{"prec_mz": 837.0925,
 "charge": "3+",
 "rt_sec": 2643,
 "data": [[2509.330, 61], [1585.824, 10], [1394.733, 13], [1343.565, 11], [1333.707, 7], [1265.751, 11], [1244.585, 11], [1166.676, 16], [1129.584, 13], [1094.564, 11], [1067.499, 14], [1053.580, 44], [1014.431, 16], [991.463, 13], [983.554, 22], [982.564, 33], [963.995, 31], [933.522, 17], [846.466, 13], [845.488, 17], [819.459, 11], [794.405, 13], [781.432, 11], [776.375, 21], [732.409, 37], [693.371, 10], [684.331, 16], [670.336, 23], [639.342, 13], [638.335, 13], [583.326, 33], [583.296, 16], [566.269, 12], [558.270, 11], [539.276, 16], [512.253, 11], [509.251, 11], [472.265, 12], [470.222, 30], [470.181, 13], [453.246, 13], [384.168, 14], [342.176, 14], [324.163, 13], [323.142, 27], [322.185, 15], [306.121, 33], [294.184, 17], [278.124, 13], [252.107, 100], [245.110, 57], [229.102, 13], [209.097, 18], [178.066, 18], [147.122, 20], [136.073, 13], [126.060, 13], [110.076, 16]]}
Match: [Carbamidomethyl]-GHAFLSQTDTEVIAHLLEETLK (confidence 0.50); alternatively GH[Carbamidomethyl]AFLSQTDTEVIAHLLEETLK (confidence 0.25)
The fragments leave the site open.
Peak labels under the best match:
mz,ion
252.107,b2
322.185,int(IAH)
323.142,b3
470.222,b4
472.265,y4-H2O
558.270,b10++
583.296,b5
670.336,b6
732.409,y6
845.488,y7
963.995,y17++
982.564,y8
1053.580,y9
1129.584,y20++
1166.676,y10
1265.751,y11

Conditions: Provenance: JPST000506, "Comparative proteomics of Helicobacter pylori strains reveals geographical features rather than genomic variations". Conditions of this sample: organism: Helicobacter pylori. Proteolysis: trypsin.